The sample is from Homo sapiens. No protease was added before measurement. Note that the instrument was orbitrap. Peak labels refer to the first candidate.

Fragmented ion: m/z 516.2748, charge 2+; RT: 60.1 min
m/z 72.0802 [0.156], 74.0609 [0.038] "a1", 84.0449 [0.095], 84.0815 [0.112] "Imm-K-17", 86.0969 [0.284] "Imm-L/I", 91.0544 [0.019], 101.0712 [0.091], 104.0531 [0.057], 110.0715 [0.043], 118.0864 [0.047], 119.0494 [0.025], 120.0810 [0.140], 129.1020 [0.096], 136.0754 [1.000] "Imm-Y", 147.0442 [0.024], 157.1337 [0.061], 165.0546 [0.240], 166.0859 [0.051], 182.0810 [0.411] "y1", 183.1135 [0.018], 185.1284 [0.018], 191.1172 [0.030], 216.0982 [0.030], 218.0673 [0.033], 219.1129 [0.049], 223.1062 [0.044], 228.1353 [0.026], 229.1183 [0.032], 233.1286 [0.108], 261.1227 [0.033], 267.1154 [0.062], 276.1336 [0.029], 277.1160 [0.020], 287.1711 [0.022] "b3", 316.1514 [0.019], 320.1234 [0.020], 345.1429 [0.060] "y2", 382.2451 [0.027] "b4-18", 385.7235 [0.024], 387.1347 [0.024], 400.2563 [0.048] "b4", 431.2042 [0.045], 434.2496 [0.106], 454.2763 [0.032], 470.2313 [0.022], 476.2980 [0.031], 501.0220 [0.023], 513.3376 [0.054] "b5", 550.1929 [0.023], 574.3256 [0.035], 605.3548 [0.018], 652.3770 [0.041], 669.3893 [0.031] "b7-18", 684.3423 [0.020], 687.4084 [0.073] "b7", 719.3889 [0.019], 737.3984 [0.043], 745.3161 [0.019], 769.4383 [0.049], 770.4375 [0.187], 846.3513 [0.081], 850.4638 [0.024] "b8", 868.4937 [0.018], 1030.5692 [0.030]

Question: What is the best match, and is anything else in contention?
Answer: TGKLISSYY
Match confidence: confident, 99%

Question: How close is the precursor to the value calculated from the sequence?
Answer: The error is +1.5 ppm relative to the theoretical m/z of 516.2740.